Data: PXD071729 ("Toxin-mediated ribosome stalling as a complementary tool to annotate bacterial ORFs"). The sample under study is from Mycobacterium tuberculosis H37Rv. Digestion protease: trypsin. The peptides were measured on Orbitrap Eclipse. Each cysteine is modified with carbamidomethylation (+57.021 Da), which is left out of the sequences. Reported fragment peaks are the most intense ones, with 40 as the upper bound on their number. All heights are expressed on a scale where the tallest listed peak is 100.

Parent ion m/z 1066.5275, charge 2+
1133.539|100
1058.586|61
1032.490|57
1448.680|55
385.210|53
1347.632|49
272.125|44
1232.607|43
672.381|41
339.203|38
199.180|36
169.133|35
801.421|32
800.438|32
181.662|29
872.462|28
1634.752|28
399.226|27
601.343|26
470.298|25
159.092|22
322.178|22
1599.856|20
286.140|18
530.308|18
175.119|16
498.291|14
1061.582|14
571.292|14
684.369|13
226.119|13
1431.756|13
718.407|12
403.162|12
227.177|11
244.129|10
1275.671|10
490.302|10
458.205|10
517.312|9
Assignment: LIDGVWTDVTCAEAANQIR
Reliability: very strong, 99%
Modifications: only the fixed ones; Calculated monoisotopic mass: 2131.0368 Da; Share of listed intensity explained: 69%; From protein: Long-chain-fatty-acid--CoA ligase FadD15 (fadD15, O53521); Position in protein: 38-56; Taxon: Mycobacterium tuberculosis; Order not fixed by the main ion series: D3-G4, N16-I18
Fragment ions: 175.119 = y1 +R, 530.308 = y4 +NQI, 601.343 = y5 +A, 672.381 = y6 +A, 801.421 = y7 +E, 872.462 = y8 +A, 1032.490 = y9 +C, 1133.539 = y10 +T, 1232.607 = y11 +V, 1347.632 = y12 +D, 1448.680 = y13 +T, 1634.752 = y14 +W, 227.177 = b2 +LI, 399.226 = b4 +DG, 498.291 = b5 +V, 684.369 = b6 +W, 199.180 = a2, 470.298 = a5, 272.125 = int(DGV), 286.140 = int(IDG), 385.210 = int(IDGV), 403.162 = int(WTD), 458.205 = int(DGVW), 159.092 = W immonium